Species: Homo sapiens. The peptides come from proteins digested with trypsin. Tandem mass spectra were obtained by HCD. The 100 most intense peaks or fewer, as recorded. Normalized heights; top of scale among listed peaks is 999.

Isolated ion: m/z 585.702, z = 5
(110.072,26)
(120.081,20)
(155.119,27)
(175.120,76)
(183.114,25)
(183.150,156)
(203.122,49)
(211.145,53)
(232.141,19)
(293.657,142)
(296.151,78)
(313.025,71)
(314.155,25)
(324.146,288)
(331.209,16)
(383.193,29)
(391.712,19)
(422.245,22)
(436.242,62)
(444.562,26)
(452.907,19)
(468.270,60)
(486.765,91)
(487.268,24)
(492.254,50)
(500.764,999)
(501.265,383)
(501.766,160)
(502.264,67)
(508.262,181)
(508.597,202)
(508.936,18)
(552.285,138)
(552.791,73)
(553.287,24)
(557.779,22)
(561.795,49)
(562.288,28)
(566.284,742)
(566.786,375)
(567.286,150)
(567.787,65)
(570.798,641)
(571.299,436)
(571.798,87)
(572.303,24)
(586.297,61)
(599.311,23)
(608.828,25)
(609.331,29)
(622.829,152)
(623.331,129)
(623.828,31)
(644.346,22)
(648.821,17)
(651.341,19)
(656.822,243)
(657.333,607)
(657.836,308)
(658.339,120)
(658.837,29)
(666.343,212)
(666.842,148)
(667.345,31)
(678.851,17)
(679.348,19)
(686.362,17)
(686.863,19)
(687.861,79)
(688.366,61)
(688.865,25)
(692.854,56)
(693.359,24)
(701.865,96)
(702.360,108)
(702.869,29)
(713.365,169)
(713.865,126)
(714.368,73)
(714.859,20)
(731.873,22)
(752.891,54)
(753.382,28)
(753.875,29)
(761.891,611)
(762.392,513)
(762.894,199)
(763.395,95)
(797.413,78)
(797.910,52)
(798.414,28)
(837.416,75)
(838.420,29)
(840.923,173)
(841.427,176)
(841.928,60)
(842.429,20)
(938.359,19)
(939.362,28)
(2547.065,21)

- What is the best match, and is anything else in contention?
  RSRADLTAEMISAPLGDFRHTMHVGR
Certainty: confident, 99%

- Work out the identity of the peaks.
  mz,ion
110.072,imm. H
120.081,imm. F
175.120,y1
183.150,int(PL-CO)
211.145,int(PL)
232.141,y2
293.657,b5²⁺
331.209,y3
383.193,int(PLGD)
436.242,b8²⁺
444.562,b12³⁺
468.270,y4
492.254,b9-NH3²⁺
500.764,b9²⁺
501.265,b9²⁺ 13C
501.766,b9²⁺ 13C2
502.264,b9²⁺ 13C3
508.262,y13³⁺
508.597,y13³⁺ 13C
508.936,y13³⁺ 13C2
561.795,y9-H2O²⁺
562.288,y9-NH3²⁺
566.284,b10²⁺
566.786,b10²⁺ 13C
567.286,b10²⁺ 13C2
567.787,b10²⁺ 13C3
570.798,y9²⁺
571.299,y9²⁺ 13C
571.798,y9²⁺ 13C2
572.303,y9²⁺ 13C3
599.311,y5
622.829,b11²⁺
623.331,b11²⁺ 13C
623.828,b11²⁺ 13C2
656.822,y11²⁺
657.333,b12-H2O²⁺
657.836,b12-H2O²⁺ 13C
658.339,b12-H2O²⁺ 13C2
658.837,b12-H2O²⁺ 13C3
666.343,b12²⁺
666.842,b12²⁺ 13C
667.345,b12²⁺ 13C2
686.362,int(PLGDFR)
692.854,b13-H2O²⁺
693.359,b13-H2O²⁺ 13C
701.865,b13²⁺
713.365,y12²⁺
713.865,y12²⁺ 13C
714.368,y12²⁺ 13C2
731.873,p⁴⁺
752.891,y13-H2O²⁺
753.382,y13-NH3²⁺
761.891,y13²⁺
762.392,y13²⁺ 13C
762.894,y13²⁺ 13C2
763.395,y13²⁺ 13C3
797.413,y14²⁺
797.910,y14²⁺ 13C
798.414,y14²⁺ 13C2
837.416,y7
838.420,y7 13C
840.923,y15²⁺
841.427,y15²⁺ 13C
841.928,y15²⁺ 13C2
842.429,y15²⁺ 13C3

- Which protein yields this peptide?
  Cdc42 effector protein 4 (CDC42EP4, Q9H3Q1), residues 17 to 42.

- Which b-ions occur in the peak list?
  b5, b8, b9, b10, b11, b12 and b13.

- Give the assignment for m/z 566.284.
  You are looking at b10²⁺ at m/z 566.284, which corresponds to the first 10 residues (RSRADLTAEM), charge 2+.